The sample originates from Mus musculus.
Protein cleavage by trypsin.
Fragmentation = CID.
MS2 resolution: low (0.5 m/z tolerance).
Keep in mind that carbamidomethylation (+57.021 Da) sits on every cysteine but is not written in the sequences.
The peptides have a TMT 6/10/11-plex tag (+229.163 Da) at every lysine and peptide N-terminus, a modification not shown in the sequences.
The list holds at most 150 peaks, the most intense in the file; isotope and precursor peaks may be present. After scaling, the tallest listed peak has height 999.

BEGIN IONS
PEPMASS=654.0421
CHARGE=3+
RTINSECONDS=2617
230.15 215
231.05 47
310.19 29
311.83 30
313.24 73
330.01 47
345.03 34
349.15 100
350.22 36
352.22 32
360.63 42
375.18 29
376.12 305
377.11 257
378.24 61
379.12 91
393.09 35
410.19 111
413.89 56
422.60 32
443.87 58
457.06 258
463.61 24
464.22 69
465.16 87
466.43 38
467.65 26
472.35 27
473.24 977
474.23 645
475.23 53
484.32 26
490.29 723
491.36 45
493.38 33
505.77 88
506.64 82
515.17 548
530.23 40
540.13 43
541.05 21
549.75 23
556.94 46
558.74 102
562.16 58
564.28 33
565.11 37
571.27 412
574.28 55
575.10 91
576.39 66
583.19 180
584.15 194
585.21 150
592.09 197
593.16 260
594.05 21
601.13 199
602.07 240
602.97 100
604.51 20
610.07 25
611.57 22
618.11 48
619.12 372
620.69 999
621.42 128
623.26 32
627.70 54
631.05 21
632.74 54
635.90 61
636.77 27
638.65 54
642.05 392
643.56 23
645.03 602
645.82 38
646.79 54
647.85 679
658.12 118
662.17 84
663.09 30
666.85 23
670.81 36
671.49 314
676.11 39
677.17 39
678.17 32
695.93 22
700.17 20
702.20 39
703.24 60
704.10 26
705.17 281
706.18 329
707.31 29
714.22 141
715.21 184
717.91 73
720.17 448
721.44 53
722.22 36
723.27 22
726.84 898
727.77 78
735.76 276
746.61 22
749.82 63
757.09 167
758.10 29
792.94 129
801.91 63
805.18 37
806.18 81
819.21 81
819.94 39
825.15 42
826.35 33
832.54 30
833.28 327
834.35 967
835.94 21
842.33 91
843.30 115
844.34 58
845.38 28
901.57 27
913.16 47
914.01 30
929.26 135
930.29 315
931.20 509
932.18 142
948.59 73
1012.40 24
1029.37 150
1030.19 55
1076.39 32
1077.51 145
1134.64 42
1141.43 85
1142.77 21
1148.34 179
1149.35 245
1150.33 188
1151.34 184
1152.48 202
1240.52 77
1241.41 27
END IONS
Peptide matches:
#1 TQAQVSSPIVTENK, 99%
Calculated monoisotopic mass: 1959.1043 Da; Error: +0.1 ppm; Intensity explained: 42%; Cleavages seen: 8 of 13; Precursor neutral mass: 1959.104 Da
Fragment ions: 376.12: y1; 490.29: y2; 619.12: y3; 720.17: y4; 819.21: y5; 410.19: y5++; 1029.37: y7; 515.17: y7++; 558.74: y8++; 658.12: b4; 931.20: b7; 1141.43: b9; 571.27: b9++; 1240.52: b10; 620.69: b10++; 671.49: b11++; 735.76: b12++; 792.94: b13++; 601.13: y3-H2O; 702.20: y4-H2O; 593.16: y9-H2O++; 457.06: b7-H2O++; 505.77: b8-H2O++; 662.17: b11-H2O++; 726.84: b12-H2O++; 602.07: y9++ or y3-NH3; 647.85: precursor-H2O+++; 491.36: y2 M+1; 932.18: b7 M+1; 1030.19: y7 M+1; 1241.41: b10 M+1